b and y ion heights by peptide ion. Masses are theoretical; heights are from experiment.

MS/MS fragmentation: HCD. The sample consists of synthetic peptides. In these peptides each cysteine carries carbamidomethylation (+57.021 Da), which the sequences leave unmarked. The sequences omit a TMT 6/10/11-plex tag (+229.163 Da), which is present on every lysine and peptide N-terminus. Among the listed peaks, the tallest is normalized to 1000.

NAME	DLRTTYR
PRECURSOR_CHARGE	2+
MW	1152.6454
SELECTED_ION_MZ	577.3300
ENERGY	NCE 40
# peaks
	175.119(440) <y1+>
	338.182(40) <y2+>
	345.197(320) <b1+>
	358.219(20) <b4++>
	405.235(1000) <y6++>
	439.230(50) <y3+>
	458.281(60) <b2+>
	490.274(50) <b6++>
	540.278(140) <y4+>
	614.382(20) <b3+>
	809.463(90) <y6+>
	816.478(20) <b5+>

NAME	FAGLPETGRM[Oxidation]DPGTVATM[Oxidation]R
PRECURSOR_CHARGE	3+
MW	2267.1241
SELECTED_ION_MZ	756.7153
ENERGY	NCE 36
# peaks
	175.119(412) <y1+>
	377.239(353) <b1+>
	448.276(235) <b2+>
	505.297(412) <b3+>
	579.827(235) <b9++>
	618.381(1000) <b4+>
	710.858(941) <b11++>
	838.419(118) <b14++>
	844.477(529) <b6+>
	848.429(706) <y8+>
	887.953(59) <b15++>
	923.472(118) <b16++>
	945.524(59) <b7+>
	1002.546(118) <b8+>

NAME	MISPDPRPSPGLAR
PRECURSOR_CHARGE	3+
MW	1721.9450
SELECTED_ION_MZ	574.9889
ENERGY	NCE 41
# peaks
	175.119(270) <y1+>
	246.156(20) <y2+>
	257.161(20) <y5++>
	349.203(10) <y7++>
	361.211(430) <b1+>
	416.262(10) <y4+>
	427.254(50) <y8++>
	474.295(230) <b2+>
	475.780(1000) <y9++>
	513.314(120) <y5+>
	561.327(190) <b3+>
	600.346(50) <y6+>
	697.399(680) <y7+>
	773.406(370) <b5+>

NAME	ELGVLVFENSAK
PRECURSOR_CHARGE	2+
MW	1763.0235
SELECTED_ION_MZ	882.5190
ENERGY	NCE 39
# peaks
	359.213(1000) <b1+>
	376.276(610) <y1+>
	447.313(260) <y2+>
	472.297(370) <b2+>
	529.318(770) <b3+>
	534.345(240) <y3+>
	628.387(740) <b4+>
	648.388(280) <y4+>
	741.471(570) <b5+>
	777.430(160) <y5+>
	840.539(300) <b6+>
	924.499(300) <y6+>
	987.608(80) <b7+>
	1023.567(160) <y7+>
	1116.650(60) <b8+>
	1136.651(120) <y8+>
	1230.693(20) <b9+>
	1235.720(20) <y9+>
	1292.741(60) <y10+>
	1317.725(10) <b10+>
	1388.762(10) <b11+>
	1405.825(40) <y11+>

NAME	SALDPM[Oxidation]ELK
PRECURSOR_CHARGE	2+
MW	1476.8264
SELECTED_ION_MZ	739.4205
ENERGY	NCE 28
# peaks
	317.202(70) <b1+>
	376.276(100) <y1+>
	388.239(70) <b2+>
	489.360(80) <y2+>
	501.323(100) <b3+>
	616.350(1000) <b4+>
	618.402(20) <y3+>
	862.491(390) <y5+>
	977.518(40) <y6+>
	989.481(20) <b7+>
	1090.602(20) <y7+>
	1102.565(10) <b8+>
	1161.639(10) <y8+>

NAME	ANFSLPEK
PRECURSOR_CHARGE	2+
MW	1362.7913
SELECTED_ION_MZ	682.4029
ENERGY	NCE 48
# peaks
	301.207(950) <b1+>
	376.276(870) <y1+>
	415.250(1000) <b2+>
	505.318(140) <y2+>
	562.319(570) <b3+>
	602.371(780) <y3+>
	649.351(700) <b4+>
	715.455(70) <y4+>
	762.435(80) <b5+>
	802.487(30) <y5+>